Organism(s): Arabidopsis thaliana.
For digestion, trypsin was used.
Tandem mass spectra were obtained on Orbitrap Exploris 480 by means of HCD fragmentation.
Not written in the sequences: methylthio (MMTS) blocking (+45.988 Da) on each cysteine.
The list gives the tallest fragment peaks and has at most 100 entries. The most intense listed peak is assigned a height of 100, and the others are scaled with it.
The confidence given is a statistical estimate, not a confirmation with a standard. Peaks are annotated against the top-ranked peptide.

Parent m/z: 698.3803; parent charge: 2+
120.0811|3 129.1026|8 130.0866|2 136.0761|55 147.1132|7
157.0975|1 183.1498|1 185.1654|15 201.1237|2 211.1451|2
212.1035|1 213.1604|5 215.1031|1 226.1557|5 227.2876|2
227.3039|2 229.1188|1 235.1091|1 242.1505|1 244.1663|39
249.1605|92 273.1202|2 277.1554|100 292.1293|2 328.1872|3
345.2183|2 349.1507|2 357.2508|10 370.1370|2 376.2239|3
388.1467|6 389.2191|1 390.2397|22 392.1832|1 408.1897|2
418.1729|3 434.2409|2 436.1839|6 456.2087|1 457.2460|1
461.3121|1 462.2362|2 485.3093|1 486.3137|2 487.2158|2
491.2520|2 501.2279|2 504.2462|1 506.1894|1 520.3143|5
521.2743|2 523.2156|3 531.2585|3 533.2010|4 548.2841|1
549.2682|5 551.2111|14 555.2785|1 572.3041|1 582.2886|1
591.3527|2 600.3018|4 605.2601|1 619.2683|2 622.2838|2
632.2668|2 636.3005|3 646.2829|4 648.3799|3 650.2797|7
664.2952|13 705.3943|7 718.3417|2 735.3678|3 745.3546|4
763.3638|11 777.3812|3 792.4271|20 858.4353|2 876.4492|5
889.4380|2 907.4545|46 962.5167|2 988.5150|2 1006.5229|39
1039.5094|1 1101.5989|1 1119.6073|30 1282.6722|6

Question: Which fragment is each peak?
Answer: 147.1132 is y1, 244.1663 is y2, 357.2508 is y3, 520.3143 is y4, 591.3527 is y5, 648.3799 is y6, 705.3943 is y7, 792.4271 is y8, 907.4545 is y9, 1006.5229 is y10, 1119.6073 is y11, 1282.6722 is y12, 277.1554 is b2, 390.2397 is b3, 876.4492 is b9, 1039.5094 is b10, 129.1026 is y1-H2O, 130.0866 is y1-NH3, 226.1557 is y2-H2O, 889.4380 is y9-H2O, 988.5150 is y10-H2O, 1101.5989 is y11-H2O, 858.4353 is b9-H2O, 249.1605 is a2, 183.1498 is int(LP-CO), 185.1654 is int(LV-CO), 211.1451 is int(LP), 213.1604 is int(LV), 215.1031 is int(VD), 235.1091 is int(AY), 273.1202 is int(SGGA), 292.1293 is int(GAY), 328.1872 is int(LVD), 349.1507 is int(GGAY), 376.2239 is int(YLV), 491.2520 is int(YLVD), 136.0761 is immonium Y

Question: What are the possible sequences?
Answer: IYLVDSGGAYLPK (99%)

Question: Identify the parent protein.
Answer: Methylcrotonoyl-CoA carboxylase beta chain, mitochondrial (MCCB, Q9LDD8), residues 186 to 198 (not unique: other genes encoding it, 1).